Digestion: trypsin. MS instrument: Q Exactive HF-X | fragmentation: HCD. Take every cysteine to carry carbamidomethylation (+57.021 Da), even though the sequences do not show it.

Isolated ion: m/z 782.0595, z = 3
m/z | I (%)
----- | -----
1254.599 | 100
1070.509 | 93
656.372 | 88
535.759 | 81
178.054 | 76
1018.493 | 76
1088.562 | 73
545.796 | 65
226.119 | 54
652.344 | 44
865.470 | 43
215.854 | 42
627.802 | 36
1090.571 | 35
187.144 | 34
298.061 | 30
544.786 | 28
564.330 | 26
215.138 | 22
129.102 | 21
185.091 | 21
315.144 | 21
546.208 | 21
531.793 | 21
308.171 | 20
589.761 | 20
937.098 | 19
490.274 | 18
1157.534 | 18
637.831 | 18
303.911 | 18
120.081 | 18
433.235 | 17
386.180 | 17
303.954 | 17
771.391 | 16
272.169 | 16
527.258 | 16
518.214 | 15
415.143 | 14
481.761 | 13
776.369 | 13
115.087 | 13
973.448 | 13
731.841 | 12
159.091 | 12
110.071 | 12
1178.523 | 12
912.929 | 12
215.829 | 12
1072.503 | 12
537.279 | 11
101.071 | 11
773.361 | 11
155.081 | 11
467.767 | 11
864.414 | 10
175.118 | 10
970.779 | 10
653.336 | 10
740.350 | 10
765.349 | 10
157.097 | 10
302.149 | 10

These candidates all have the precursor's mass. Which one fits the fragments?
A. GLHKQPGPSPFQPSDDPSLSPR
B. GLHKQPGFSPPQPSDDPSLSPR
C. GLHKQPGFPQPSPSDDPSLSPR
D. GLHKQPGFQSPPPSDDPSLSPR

Option C, GLHKQPGFPQPSPSDDPSLSPR. Matched ions (b and y): 10 for A, 13 for B, 19 for C and 13 for D.

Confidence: 0.99
What each peak is: 101.071 -> Imm-Q, 110.071 -> Imm-H, 120.081 -> Imm-F, 155.081 -> int(PG), 157.097 -> int(PS-28), 175.118 -> y1, 185.091 -> int(PS), 226.119 -> int(QP), 272.169 -> y2, 302.149 -> int(PGF), 308.171 -> b3, 415.143 -> int(PSDD), 433.235 -> b8(2+), 481.761 -> b9(2+), 527.258 -> int(PGFPQ), 535.759 -> y10(2+), 537.279 -> b10-17(2+), 545.796 -> b10(2+), 564.330 -> b5, 627.802 -> y12(2+), 637.831 -> b12(2+), 656.372 -> y6, 731.841 -> y14-17(2+), 740.350 -> y14(2+), 771.391 -> y7, 865.470 -> b8, 973.448 -> y9, 1070.509 -> y10, 1090.571 -> b10, 1157.534 -> y11, 1254.599 -> y12